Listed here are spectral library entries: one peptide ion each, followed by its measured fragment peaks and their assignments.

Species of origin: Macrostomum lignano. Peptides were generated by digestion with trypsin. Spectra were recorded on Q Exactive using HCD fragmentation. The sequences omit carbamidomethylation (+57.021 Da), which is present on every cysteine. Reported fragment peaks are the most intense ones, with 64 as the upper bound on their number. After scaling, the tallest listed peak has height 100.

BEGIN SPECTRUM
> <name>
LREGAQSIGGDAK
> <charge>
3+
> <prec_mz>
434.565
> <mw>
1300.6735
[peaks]
101.071/12 = imm(Q)
110.061/3
110.072/100
115.837/3
120.081/3
129.066/5
129.103/33 = y1-H2O
130.086/11 = y1-NH3
136.076/8
138.066/4
147.113/16 = y1
155.118/3
156.077/3
158.093/6
173.129/12
175.119/11
178.134/8
183.113/3
198.087/3
199.181/3
200.139/6 = y2-H2O
201.123/3 = y2-NH3
209.453/10
209.465/79
218.150/35 = y2
223.156/32
230.077/14 = GGD internal
243.134/4
250.153/14
251.150/20
253.165/9 = b2-NH3
270.192/4 = b2
272.663/5
273.118/6
286.150/5
297.011/3
301.115/4 = GGDA internal
314.169/3
316.178/4
333.177/4 = y3
362.182/5
390.197/7 = y4
405.234/3
416.259/3
447.220/43 = y5
456.256/6 = b4
487.297/5
499.300/13 = a5
502.732/3
515.361/5
527.293/15 = b5
544.318/11
560.304/4 = y6
616.341/20
643.462/4
647.338/6 = y7
655.348/7 = b6
674.218/3
714.389/8 = a7
724.373/7 = b7-H2O
729.424/14
742.382/6 = b7
916.923/3
1040.344/3
END SPECTRUM
Reliability: 99%

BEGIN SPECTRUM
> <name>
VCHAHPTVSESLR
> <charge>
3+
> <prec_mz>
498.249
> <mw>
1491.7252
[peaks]
105.066/17
110.072/88 = imm(H)
115.087/8
116.071/6
117.103/25
120.081/8
129.102/67
130.087/28
133.043/9 = imm(C(cam))
136.076/10
143.118/11
147.113/27
153.102/7
156.076/6
166.061/6
171.113/12
175.119/32 = y1
181.061/7
181.098/11
181.108/12
195.113/7
199.108/12
200.119/7
209.104/46
209.520/100
209.533/52
216.098/12
235.118/15
245.095/8
275.124/10
281.069/6
289.135/6
298.096/21
303.133/7 = b5 2+
323.187/5
328.151/26
343.643/7
351.202/7
369.133/16 = CHA internal
375.235/14 = y3
389.214/6
393.181/10 = b7-H2O 2+
394.172/9
395.709/8
397.165/15 = b3
418.204/7
418.266/6
442.709/6 = b8-H2O 2+
444.255/17
444.742/7 = y8 2+
461.282/7
468.204/7 = b4
478.199/10
504.269/7 = y4
506.191/7 = CHAH internal
516.631/6
572.354/7
577.269/10 = a5
591.311/31 = y5
605.258/10 = b5
690.376/17 = y6
779.366/15
791.420/13 = y7
888.480/26 = y8
END SPECTRUM
Reliability: 99%